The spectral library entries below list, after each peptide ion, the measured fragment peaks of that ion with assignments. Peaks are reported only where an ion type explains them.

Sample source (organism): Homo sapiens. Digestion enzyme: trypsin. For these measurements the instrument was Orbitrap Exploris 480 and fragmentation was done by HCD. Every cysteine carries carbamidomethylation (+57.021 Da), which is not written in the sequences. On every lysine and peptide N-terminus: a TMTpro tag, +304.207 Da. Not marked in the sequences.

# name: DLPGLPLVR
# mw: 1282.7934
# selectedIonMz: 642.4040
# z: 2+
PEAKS
158.092|0.055 (y1-NH3)
175.119|0.370 (y1)
257.160|0.088 (y2-NH3)
268.165|0.029 (internal-LPG)
305.214|0.108 (tag ion)
310.212|0.050 (internal-PLV)
420.241|0.257 (b1)
467.297|0.143 (y4-NH3)
478.301|0.054 (internal-PGLPL)
484.323|0.081 (y4)
505.329|0.041 (a2)
533.325|0.166 (b2)
577.369|0.040 (internal-PGLPLV)
633.397|0.055 (precursor-H2O++)
687.397|0.169 (b4)
734.455|0.065 (y7-NH3)
751.482|0.282 (y7)
772.485|0.107 (a5)
800.482|0.317 (b5)
847.538|0.045 (y8-NH3)
864.564|1.000 (y8)
1010.620|0.047 (b7)
$$$$
P(correct): 99%

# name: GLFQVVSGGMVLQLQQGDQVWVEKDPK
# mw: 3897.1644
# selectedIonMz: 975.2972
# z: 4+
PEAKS
120.081|0.298 (immonium F)
159.091|0.105 (immonium W)
202.082|0.038 (internal-SGG)
214.155|0.036 (internal-LQ-CO)
242.150|0.166 (internal-LQ)
244.092|0.037 (internal-DQ)
257.124|0.060 (internal-QQ)
301.114|0.049 (internal-QGD)
301.150|0.059 (internal-VSGG)
305.214|0.150 (tag ion)
333.122|0.042 (internal-SGGM)
341.217|0.039 (internal-VLQ)
370.208|0.051 (internal-QLQ)
451.319|0.299 (y1)
475.320|0.161 (b2)
548.372|1.000 (y2)
562.350|0.045 (internal-EK)
612.874|0.109 (y5++)
622.387|0.168 (b3)
662.409|0.131 (y6++)
663.398|0.101 (y3)
677.377|0.074 (internal-EKD)
750.446|0.609 (b4)
755.448|0.307 (y7++)
776.446|0.071 (internal-VEKD)
804.983|0.098 (y8++)
821.521|0.046 (a5)
847.503|0.047 (internal-WVEK)
849.513|0.613 (b5)
860.501|0.037 (y9-NH3++)
869.011|0.094 (y9++)
926.524|0.058 (y10++)
948.583|0.424 (b6)
955.035|0.262 (y11++)
1010.554|0.101 (y12-NH3++)
1019.064|0.094 (y12++)
1035.614|0.130 (b7)
1074.089|0.043 (y13-H2O++)
1074.577|0.106 (y13-NH3++)
1083.094|0.092 (y13++)
1092.633|0.041 (b8)
1095.700|0.071 (y4)
1139.636|0.112 (y14++)
1149.658|0.216 (b9)
1195.153|0.044 (y15-NH3++)
1224.745|0.103 (y5)
1252.706|0.038 (a10)
1260.209|0.054 (y16++)
1280.698|0.209 (b10)
1323.813|0.091 (y6)
1379.766|0.167 (b11)
1492.850|0.074 (b12)
1509.891|0.128 (y7)
$$$$
P(correct): 99%

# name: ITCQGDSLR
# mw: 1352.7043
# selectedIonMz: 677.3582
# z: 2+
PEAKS
112.087|0.061 (immonium R-NH3)
157.108|0.029 (y1-H2O)
158.092|0.127 (y1-NH3)
175.118|0.582 (y1)
271.176|0.068 (y2-NH3)
288.202|0.070 (y2)
301.114|0.020 (internal-QGD)
305.214|0.184 (tag ion)
357.223|0.032 (y3-H2O)
358.208|0.048 (y3-NH3)
375.234|1.000 (y3)
390.143|0.028 (internal-TCQ)
390.303|0.146 (a1)
418.297|0.318 (b1)
461.143|0.022 (internal-CQGD)
473.233|0.035 (y4-NH3)
490.263|0.030 (y4)
519.345|0.154 (b2)
547.282|0.072 (y5)
651.381|0.024 (a3)
658.313|0.028 (y6-NH3)
668.353|0.057 (precursor-H2O++)
668.845|0.047 (precursor-NH3++)
675.340|0.070 (y6)
679.375|0.117 (b3)
779.441|0.030 (a4)
807.433|0.088 (b4)
818.341|0.035 (y7-NH3)
835.371|0.112 (y7)
864.454|0.043 (b5)
919.391|0.029 (y8-NH3)
936.418|0.363 (y8)
979.481|0.336 (b6)
1038.514|0.023 (a7)
1048.503|0.057 (b7-H2O)
1066.514|0.134 (b7)
$$$$
P(correct): 99%

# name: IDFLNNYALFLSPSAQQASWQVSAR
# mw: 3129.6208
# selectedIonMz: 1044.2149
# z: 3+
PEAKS
120.081|0.418 (immonium F)
136.076|0.744 (immonium Y)
157.097|0.053 (internal-SP-CO)
159.092|0.067 (immonium W)
167.082|0.048 (internal-SP-H2O)
175.119|0.213 (y1)
185.092|0.086 (internal-SP)
200.103|0.035 (internal-AQ)
201.123|0.057 (internal-LS)
228.134|0.067 (internal-LN)
229.093|0.121 (internal-NN)
233.165|0.118 (internal-FL-CO)
235.107|0.045 (internal-YA)
238.118|0.036 (internal-PSA-H2O)
246.156|0.062 (y2)
250.118|0.064 (internal-NY-CO)
256.129|0.049 (internal-PSA)
261.160|0.096 (internal-FL)
278.113|0.032 (internal-NY)
305.214|0.118 (tag ion)
333.188|0.192 (y3)
348.191|0.049 (internal-YAL)
349.150|0.056 (internal-NYA)
384.187|0.072 (internal-PSAQ)
392.156|0.042 (internal-NNY)
418.298|0.161 (b1)
432.256|0.126 (y4)
512.246|0.036 (internal-PSAQQ)
533.325|0.230 (b2)
560.315|0.137 (y5)
652.398|0.038 (a3)
680.393|0.517 (b3)
699.842|0.042 (y13-NH3++)
708.355|0.127 (y13++)
746.395|0.119 (y6)
793.477|0.568 (b4)
833.426|0.207 (y7)
904.462|0.224 (y8)
907.519|0.419 (b5)
1004.534|0.059 (b6-NH3)
1015.494|0.038 (y9-NH3)
1021.562|0.620 (b6)
1032.520|0.202 (y9)
1143.558|0.037 (y10-NH3)
1156.630|0.048 (a7)
1160.573|0.133 (y10)
1184.625|0.211 (b7)
1231.618|0.121 (y11)
1238.646|0.065 (b8-NH3)
1255.664|0.313 (b8)
1318.649|0.093 (y12)
1351.721|0.035 (b9-NH3)
1368.746|0.228 (b9)
1398.682|0.067 (y13-NH3)
1415.701|1.000 (y13)
1502.733|0.515 (y14)
1515.815|0.066 (b10)
1615.816|0.131 (y15)
1762.882|0.077 (y16)
$$$$
P(correct): 99%

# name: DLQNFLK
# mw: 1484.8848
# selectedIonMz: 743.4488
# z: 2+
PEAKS
120.081|0.284 (immonium F)
242.149|0.031 (internal-LQ)
243.108|0.034 (internal-QN)
305.214|0.379 (tag ion)
390.177|0.031 (internal-QNF)
420.240|1.000 (b1)
451.319|0.999 (y1)
503.260|0.039 (internal-LQNF)
505.329|0.126 (a2)
533.324|0.376 (b2)
564.403|0.554 (y2)
633.387|0.137 (a3)
661.383|0.588 (b3)
711.471|0.374 (y3)
734.443|0.049 (precursor-H2O++)
734.936|0.192 (precursor-NH3++)
747.430|0.123 (a4)
775.425|0.740 (b4)
808.488|0.062 (y4-NH3)
825.513|0.505 (y4)
894.499|0.361 (a5)
905.460|0.025 (b5-NH3)
922.493|0.898 (b5)
936.546|0.112 (y5-NH3)
953.572|0.208 (y5)
1007.585|0.097 (a6)
1018.554|0.044 (b6-NH3)
1035.578|0.599 (b6)
1066.656|0.363 (y6)
$$$$
P(correct): 99%